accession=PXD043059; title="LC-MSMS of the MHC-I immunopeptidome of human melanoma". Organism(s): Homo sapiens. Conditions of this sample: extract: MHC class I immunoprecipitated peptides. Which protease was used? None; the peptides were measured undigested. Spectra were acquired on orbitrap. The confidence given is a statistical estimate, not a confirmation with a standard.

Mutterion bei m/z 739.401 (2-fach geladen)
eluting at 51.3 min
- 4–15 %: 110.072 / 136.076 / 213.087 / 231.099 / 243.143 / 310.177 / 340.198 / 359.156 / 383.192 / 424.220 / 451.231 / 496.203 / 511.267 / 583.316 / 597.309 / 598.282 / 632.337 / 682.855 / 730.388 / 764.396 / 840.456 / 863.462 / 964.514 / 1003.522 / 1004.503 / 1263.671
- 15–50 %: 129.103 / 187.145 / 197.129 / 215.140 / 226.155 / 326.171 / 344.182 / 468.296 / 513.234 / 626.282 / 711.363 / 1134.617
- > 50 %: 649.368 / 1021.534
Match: LTELGTVDPKNKY
Chance of being right: 0.99
PTMs: none
Formula: C66H108N16O22
Matched intensity: 78%
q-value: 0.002
Taxon: Homo sapiens
Observed mass: 1476.787 Da
Order taken from the database: P9-K10, K12-Y13
Peak annotations:
136.076 → imm. Y
187.145 → a2
197.129 → b2-H2O
213.087 → int DP
215.140 → b2
226.155 → int PK
231.099 → int TE
243.143 → int KN
310.177 → y2
326.171 → b3-H2O
340.198 → int PKN
344.182 → b3
424.220 → y3
468.296 → int PKNK
511.267 → y9++
632.337 → y11++
649.368 → y5
682.855 → y12++
730.388 → prec-H2O++
764.396 → y6
863.462 → y7
964.514 → y8
1003.522 → y9-H2O
1004.503 → y9-NH3
1021.534 → y9
1134.617 → y10
1263.671 → y11